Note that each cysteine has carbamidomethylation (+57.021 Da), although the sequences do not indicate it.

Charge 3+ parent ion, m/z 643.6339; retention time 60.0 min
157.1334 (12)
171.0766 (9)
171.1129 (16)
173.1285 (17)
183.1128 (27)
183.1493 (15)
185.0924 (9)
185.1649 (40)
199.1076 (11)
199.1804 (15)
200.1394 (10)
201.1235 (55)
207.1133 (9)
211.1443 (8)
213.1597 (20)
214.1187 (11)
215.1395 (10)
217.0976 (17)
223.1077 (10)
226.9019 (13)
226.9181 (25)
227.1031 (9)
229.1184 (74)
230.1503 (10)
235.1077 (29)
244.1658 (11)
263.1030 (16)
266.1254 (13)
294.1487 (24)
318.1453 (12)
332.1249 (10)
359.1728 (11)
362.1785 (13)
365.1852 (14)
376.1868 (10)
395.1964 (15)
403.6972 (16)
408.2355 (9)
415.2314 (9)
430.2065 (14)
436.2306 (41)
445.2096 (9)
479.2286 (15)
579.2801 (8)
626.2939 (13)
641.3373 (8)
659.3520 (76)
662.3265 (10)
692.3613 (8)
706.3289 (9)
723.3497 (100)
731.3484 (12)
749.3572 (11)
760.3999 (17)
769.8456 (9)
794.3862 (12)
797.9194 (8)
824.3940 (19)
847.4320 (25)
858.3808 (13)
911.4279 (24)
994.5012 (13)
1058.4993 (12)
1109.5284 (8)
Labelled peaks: 294.1487: y2 +M(ox)K, 395.1964: y3 +T, 641.3373: y5 +FV, 266.1254: b2 +HQ, 436.2306: b4 +GL, 662.3265: b6 +PE, 749.3572: b7 +S, 230.1503: y2-CH4SO, 692.3613: y6-CH4SO, 731.3484: b7-H2O, 408.2355: a4
Match: HQGLPESYNFDFVTM(ox)K [90%]
Elemental formula: C87H125N21O27S | Error: +1.3 ppm | Bond coverage: 7 of 15 | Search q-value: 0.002

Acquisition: The proteins had been digested by trypsin. MS/MS on Orbitrap Exploris 480, fragmentation by HCD.